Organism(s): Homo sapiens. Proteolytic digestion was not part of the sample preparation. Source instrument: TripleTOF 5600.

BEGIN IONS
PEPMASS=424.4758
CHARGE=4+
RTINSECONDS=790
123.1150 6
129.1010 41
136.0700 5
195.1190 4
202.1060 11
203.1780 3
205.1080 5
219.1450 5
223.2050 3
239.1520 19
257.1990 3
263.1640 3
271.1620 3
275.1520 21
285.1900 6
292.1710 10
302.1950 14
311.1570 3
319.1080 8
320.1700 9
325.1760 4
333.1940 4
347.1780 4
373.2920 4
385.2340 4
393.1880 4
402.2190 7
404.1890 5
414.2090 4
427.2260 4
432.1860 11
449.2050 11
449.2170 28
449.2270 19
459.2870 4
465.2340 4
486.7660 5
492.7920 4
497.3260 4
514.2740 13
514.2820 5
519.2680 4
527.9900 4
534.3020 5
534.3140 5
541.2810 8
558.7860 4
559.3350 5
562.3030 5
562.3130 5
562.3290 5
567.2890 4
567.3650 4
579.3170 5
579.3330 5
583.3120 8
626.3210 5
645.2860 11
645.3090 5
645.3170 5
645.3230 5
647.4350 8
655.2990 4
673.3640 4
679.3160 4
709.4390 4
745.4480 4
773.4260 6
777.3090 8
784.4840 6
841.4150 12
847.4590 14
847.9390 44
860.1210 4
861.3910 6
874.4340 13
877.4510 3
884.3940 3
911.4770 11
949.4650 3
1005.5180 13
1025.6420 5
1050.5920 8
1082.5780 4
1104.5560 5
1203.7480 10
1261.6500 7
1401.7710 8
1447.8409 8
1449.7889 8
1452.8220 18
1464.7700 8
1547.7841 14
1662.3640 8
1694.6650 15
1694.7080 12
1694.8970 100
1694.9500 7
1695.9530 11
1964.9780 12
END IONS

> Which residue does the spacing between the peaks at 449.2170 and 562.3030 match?
The step is 113.0860; leucine or isoleucine (L/I) has residue mass 113.0841 and matches it.

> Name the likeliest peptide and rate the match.
* RYEIKMTKMYKGF (firm)

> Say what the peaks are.
514.27 -> y4 | 645.31 -> y5 | 773.43 -> y6 | 874.43 -> y7 | 1005.52 -> y8 | 567.29 -> y9²⁺ | 320.17 -> b2 | 449.22 -> b3 | 562.30 -> b4 | 1050.59 -> b8 | 333.19 -> y3-H2O | 558.79 -> y9-NH3²⁺ | 432.19 -> b3-NH3 | 673.36 -> b5-NH3 | 402.22 -> b6-H2O²⁺ | 292.17 -> a2 | 534.30 -> a4 | 847.94 -> parent²⁺ | 1694.90 -> parent

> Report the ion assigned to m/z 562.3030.
Identity of m/z 562.3030: b4 - the first 4 residues (RYEI), charge 1+.

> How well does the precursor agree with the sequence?
The m/z should be 424.4744 in theory, so the error is +3.4 ppm.

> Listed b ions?
b2, b3, b4 and b8.